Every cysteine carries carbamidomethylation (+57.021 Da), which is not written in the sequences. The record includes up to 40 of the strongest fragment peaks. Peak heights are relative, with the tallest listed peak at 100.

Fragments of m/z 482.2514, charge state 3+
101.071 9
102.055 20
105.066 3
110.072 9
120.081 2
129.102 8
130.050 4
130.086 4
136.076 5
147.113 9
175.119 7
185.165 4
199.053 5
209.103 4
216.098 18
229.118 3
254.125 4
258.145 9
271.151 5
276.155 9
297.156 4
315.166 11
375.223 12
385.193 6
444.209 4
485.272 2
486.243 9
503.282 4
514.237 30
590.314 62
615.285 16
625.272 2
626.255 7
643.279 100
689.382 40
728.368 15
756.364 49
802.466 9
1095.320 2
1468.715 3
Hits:
- NRNEELVSQVEK 99%
Modified residues: none
Chemical formula: C59H101N19O23
Precursor error: +0.4 ppm
Explained intensity: 91%
Backbone bonds with an ion: 10 of 11
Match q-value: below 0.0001
Neutral mass: 1443.732 Da
Residues the ladder does not order: N1-R2
Fragment assignments: [(147.113, "y(1)"), (276.155, "y(2)"), (375.223, "y(3)"), (503.282, "y(4)"), (590.314, "y(5)"), (689.382, "y(6)"), (802.466, "y(7)"), (271.151, "b(2)"), (385.193, "b(3)"), (514.237, "b(4)"), (643.279, "b(5)"), (756.364, "b(6)"), (129.102, "y(1)-H2O"), (130.086, "y(1)-NH3"), (258.145, "y(2)-H2O"), (485.272, "y(4)-H2O"), (254.125, "b(2)-NH3"), (625.272, "b(5)-H2O"), (626.255, "b(5)-NH3"), (486.243, "a(4)"), (615.285, "a(5)"), (728.368, "a(6)"), (216.098, "int(SQ)"), (229.118, "int(VE)"), (297.156, "int(VSQ-H2O)"), (315.166, "int(VSQ)"), (444.209, "int(SQVE)"), (101.071, "immonium Q"), (102.055, "immonium E")]

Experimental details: organism=Schistosoma mansoni. Recorded for this sample: material: esophageal fragment; time: adult, 45 days after mouse infection. The peptides result from digestion with trypsin.